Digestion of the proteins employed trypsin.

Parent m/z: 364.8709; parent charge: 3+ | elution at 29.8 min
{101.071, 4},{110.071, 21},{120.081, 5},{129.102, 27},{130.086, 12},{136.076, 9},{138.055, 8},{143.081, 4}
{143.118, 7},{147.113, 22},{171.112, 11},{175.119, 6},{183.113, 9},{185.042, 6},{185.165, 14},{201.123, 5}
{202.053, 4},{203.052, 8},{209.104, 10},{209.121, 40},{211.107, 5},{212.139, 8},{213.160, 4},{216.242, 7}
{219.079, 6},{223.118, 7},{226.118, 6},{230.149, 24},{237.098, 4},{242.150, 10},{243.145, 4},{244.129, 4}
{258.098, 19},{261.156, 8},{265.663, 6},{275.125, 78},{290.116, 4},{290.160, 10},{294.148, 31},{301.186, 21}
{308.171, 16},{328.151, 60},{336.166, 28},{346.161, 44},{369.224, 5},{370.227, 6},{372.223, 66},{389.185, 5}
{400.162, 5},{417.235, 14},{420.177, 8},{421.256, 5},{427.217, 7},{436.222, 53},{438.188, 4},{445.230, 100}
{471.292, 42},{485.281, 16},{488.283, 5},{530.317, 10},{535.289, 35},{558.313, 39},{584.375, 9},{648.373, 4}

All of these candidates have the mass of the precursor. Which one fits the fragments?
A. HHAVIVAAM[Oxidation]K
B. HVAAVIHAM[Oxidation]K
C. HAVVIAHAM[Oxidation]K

Choice A, HHAVIVAAM[Oxidation]K.

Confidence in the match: confident, 99%
Peak labels: H immonium (110.07), y1-H2O (129.10), y1-NH3 (130.09), int. AA (143.08), int. AV-CO (143.12), y1 (147.11), int. AV (171.11), int. VI-CO (185.17), int. HA (209.10), int. VI (213.16), int. AM[Oxidation] (219.08), b4^2 (223.12), y2-CH4SO (230.15), int. VAA (242.15), b2 (275.13), int. AAM[Oxidation] (290.12), y2 (294.15), y3-CH4SO (301.19), int. HAV (308.17), b3-H2O (328.15), b3 (346.16), y4-CH4SO (372.22), int. VAAM[Oxidation] (389.19), a4 (417.24), int. HAVI (421.26), b4-H2O (427.22), y4 (436.22), b4 (445.23), y5-CH4SO (471.29), a5 (530.32), y5 (535.29), b5 (558.31), y6-CH4SO (584.38), y6 (648.37)